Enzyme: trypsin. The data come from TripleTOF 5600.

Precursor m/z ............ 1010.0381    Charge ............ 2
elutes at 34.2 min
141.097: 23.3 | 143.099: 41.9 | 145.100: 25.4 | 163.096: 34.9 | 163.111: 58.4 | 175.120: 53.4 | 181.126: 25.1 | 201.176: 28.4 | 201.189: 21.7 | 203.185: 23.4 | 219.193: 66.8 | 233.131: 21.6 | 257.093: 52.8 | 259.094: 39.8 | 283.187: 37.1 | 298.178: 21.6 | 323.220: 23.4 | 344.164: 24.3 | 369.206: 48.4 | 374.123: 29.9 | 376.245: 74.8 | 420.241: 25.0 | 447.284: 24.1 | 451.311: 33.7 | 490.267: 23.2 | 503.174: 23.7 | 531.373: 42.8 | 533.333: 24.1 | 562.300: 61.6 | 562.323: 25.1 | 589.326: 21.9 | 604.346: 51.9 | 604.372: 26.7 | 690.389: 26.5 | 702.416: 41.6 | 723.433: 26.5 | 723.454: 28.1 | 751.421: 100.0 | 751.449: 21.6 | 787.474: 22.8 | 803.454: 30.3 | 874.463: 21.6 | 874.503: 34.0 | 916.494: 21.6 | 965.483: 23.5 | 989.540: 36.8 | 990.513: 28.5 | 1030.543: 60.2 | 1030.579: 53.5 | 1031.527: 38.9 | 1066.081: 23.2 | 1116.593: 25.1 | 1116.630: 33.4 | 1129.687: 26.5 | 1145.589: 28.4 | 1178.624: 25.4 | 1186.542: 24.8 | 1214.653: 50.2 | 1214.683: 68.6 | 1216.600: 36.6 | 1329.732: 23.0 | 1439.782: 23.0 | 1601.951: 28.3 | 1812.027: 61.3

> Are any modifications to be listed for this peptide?
Yes. To be listed: an iTRAQ 8-plex tag on the N-terminus and deamidation on N7.

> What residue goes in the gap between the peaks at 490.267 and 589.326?
The residue mass of valine (V) is 99.068, which matches the gap of 99.059.

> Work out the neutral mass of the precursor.
2018.062 Da, calculated as (m/z − 1.00728) × 2.

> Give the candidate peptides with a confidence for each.
(itraq8)-AADQLAN(deam)GVGDIVISDR
How sure: 95%
Other contenders: none in contention

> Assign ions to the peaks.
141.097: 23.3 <unassigned> | 143.099: 41.9 <unassigned> | 145.100: 25.4 <unassigned> | 163.096: 34.9 <unassigned> | 163.111: 58.4 <unassigned> | 175.120: 53.4 <y1> | 181.126: 25.1 <unassigned> | 201.176: 28.4 <unassigned> | 201.189: 21.7 <unassigned> | 203.185: 23.4 <unassigned> | 219.193: 66.8 <unassigned> | 233.131: 21.6 <unassigned> | 257.093: 52.8 <unassigned> | 259.094: 39.8 <unassigned> | 283.187: 37.1 <unassigned> | 298.178: 21.6 <unassigned> | 323.220: 23.4 <unassigned> | 344.164: 24.3 <unassigned> | 369.206: 48.4 <unassigned> | 374.123: 29.9 <unassigned> | 376.245: 74.8 <b1> | 420.241: 25.0 <unassigned> | 447.284: 24.1 <b2> | 451.311: 33.7 <unassigned> | 490.267: 23.2 <y4> | 503.174: 23.7 <unassigned> | 531.373: 42.8 <unassigned> | 533.333: 24.1 <unassigned> | 562.300: 61.6 <unassigned> | 562.323: 25.1 <b3> | 589.326: 21.9 <y5> | 604.346: 51.9 <unassigned> | 604.372: 26.7 <unassigned> | 690.389: 26.5 <unassigned> | 702.416: 41.6 <y6> | 723.433: 26.5 <unassigned> | 723.454: 28.1 <unassigned> | 751.421: 100.0 <unassigned> | 751.449: 21.6 <unassigned> | 787.474: 22.8 <unassigned> | 803.454: 30.3 <b5> | 874.463: 21.6 <y8> | 874.503: 34.0 <b6> | 916.494: 21.6 <unassigned> | 965.483: 23.5 <unassigned> | 989.540: 36.8 <b7> | 990.513: 28.5 <unassigned> | 1030.543: 60.2 <y10> | 1030.579: 53.5 <unassigned> | 1031.527: 38.9 <unassigned> | 1066.081: 23.2 <unassigned> | 1116.593: 25.1 <unassigned> | 1116.630: 33.4 <unassigned> | 1129.687: 26.5 <unassigned> | 1145.589: 28.4 <b9> | 1178.624: 25.4 <unassigned> | 1186.542: 24.8 <unassigned> | 1214.653: 50.2 <unassigned> | 1214.683: 68.6 <unassigned> | 1216.600: 36.6 <y12> | 1329.732: 23.0 <unassigned> | 1439.782: 23.0 <unassigned> | 1601.951: 28.3 <unassigned> | 1812.027: 61.3 <unassigned>

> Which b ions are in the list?
b1, b2, b3, b5, b6, b7 and b9.

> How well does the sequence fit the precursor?
Against the calculated m/z of 1010.0366, the error is +1.5 ppm.

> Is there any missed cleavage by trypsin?
There are none.